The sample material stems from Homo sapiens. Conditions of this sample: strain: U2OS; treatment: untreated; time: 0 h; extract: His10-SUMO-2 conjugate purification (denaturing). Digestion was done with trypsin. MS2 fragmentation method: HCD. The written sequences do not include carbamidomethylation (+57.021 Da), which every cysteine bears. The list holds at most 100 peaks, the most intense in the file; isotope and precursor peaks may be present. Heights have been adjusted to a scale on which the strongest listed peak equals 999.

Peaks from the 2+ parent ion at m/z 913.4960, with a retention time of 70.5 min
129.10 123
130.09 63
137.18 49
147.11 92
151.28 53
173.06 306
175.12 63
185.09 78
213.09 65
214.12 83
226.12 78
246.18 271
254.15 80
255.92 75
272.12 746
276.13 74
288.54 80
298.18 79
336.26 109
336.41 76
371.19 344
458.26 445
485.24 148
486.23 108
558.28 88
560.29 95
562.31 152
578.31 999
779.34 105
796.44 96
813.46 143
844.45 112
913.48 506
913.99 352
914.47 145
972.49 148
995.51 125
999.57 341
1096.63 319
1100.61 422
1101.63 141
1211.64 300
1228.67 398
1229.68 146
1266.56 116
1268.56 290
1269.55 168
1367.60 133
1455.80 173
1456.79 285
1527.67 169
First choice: [+43.0058]-EVVNIQTWINKPDVK
Probability: 99%
Modified residues: carbamylation on the N-terminus | Theoretical neutral mass: 1824.9734 Da | Error: +2.2 ppm | From protein: TBC1 domain family member 23 (TBC1D23, Q9NUY8) | Residues: 577-591 | Taxon: Homo sapiens
Annotation: b2 (272.12); y4 (458.26); y9 (1100.61); y10 (1228.67); b3 (371.19); y8 (999.57); b1 (173.06); y10-NH3 (1211.64); y2 (246.18); y12 (1455.80); b4 (485.24); y10 isotope (1229.68); y1-H2O (129.10); y1 (147.11); internal PD-CO (185.09); internal PD (213.09); y1-NH3 (130.09)